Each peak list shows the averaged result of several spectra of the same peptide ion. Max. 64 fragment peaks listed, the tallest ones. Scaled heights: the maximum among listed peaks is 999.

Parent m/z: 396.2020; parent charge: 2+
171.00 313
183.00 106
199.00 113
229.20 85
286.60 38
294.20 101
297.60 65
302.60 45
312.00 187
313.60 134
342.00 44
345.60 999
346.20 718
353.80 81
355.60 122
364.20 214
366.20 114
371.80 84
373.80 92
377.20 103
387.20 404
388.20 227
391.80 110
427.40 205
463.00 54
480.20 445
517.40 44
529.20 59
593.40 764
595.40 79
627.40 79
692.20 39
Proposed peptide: TPLDAM[Oxidation]K
Confidence: almost certain, 99%
Alternatives: -
Chemical formula: C33H58N8O12S | Share of listed intensity explained: 58% | Bond coverage: 4 of 6 | Source protein: Methanethiol oxidase (selenbp1, Q6PHD9) | Position in protein: 14-20
Peak annotations:
ion	m/z
y6^2	345.60
y5	593.40
y4	480.20
parent-H2O^2	387.20
a2	171.00
b4	427.40
b3	312.00
b2	199.00
y2 or b3-H2O	294.20
b6-H2O	627.40

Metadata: Species: Danio rerio. Fragmentation used: CID. Fragment masses are of low resolution, good to about 0.5 m/z.